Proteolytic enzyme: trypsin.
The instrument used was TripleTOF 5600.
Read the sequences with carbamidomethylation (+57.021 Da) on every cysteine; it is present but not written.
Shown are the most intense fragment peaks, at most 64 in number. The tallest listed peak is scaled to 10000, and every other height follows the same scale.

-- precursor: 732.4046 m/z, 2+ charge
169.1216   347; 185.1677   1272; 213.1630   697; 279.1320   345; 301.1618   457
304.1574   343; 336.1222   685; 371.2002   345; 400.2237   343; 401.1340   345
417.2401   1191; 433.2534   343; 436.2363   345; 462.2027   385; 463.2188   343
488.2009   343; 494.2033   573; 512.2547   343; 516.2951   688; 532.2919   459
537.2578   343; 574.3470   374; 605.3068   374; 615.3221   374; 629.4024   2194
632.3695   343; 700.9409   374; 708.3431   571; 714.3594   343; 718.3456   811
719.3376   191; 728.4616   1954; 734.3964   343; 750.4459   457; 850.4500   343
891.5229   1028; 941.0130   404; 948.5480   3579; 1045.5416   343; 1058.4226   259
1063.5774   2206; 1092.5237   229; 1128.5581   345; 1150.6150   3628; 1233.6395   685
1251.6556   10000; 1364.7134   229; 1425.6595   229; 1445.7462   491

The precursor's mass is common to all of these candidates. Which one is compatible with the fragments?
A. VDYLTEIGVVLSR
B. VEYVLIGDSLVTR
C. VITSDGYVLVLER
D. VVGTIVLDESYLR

Best fit: C
b and y ions with a match: 0 for A, 0 for B, 11 for C and 0 for D.

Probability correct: 99%
Peak labels:
185.1677 a2
213.1630 b2
304.1574 y2
400.2237 y3-17
417.2401 y3
532.2919 y9(2+)
629.4024 y5
718.3456 b7-18
728.4616 y6
891.5229 y7
948.5480 y8
1063.5774 y9
1150.6150 y10
1233.6395 y11-18
1251.6556 y11